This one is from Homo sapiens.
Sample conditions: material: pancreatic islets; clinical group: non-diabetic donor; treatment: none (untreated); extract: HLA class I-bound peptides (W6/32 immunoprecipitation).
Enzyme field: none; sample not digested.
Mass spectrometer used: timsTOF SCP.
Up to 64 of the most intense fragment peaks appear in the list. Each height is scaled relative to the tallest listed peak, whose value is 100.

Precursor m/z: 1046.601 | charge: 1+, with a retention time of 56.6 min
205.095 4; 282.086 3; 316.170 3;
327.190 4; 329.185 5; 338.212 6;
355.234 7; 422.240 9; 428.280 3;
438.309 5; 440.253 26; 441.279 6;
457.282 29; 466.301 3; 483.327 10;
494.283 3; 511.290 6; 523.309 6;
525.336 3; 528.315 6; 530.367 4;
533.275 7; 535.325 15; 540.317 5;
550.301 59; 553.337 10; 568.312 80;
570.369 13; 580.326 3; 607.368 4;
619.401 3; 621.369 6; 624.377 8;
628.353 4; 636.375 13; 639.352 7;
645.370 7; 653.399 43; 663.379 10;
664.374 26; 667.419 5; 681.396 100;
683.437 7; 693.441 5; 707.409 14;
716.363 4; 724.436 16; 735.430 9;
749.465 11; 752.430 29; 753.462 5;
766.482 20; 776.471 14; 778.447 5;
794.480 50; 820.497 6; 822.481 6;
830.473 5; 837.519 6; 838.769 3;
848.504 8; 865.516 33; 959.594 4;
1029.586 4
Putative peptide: [Gln->pyro-Glu]-QLSKQLLAY [high]
Modifications: cyclisation to pyroglutamate on the N-terminus
Chemical formula: C49H79N11O14
Intensity explained: 63%
Bond coverage: 6 of 8
Organism: Homo sapiens
Explained peaks:
355.234  int. QLL
422.240  b4-H2O
440.253  b4
457.282  int. LSKQ
483.327  int. KQLL
540.317  a5
550.301  b5-H2O
568.312  b5
653.399  a6
663.379  b6-H2O
664.374  b6-NH3
681.396  b6
766.482  a7
776.471  b7-H2O
794.480  b7
822.481  y7
837.519  a8
865.516  b8